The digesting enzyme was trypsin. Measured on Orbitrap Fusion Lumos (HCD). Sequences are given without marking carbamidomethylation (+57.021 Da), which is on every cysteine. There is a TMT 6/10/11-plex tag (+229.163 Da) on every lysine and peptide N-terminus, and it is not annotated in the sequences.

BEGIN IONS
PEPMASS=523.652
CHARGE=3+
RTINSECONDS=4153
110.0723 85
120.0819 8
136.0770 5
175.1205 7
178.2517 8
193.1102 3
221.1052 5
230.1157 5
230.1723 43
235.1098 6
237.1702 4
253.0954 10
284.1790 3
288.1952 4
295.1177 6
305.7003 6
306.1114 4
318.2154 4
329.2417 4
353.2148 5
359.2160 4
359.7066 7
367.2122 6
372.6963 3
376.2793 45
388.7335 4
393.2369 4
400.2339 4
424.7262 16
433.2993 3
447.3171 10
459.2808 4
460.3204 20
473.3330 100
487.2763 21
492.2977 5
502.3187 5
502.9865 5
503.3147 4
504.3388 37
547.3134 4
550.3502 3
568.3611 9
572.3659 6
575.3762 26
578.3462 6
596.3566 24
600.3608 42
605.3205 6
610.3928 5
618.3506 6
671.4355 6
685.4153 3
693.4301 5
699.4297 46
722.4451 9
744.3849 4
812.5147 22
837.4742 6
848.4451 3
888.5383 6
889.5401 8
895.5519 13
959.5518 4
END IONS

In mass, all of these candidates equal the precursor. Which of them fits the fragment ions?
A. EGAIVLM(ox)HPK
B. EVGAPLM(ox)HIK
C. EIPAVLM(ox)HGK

Candidate A. Count the b and y ions that match: 11 for A, 3 for B and 3 for C.

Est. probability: 0.99
Labelled peaks: 110.0723 = immonium H | 230.1723 = tag ion | 237.1702 = y2^2+ | 305.7003 = y3^2+ | 359.2160 = b1 | 376.2793 = y1 | 459.2808 = a3 | 473.3330 = y2 | 487.2763 = b3 | 502.3187 = p-CH4SO^3+ | 572.3659 = a4 | 600.3608 = b4 | 610.3928 = y3 | 671.4355 = a5 | 693.4301 = y4-CH4SO | 699.4297 = b5 | 812.5147 = b6 | 895.5519 = b7-CH4SO | 959.5518 = b7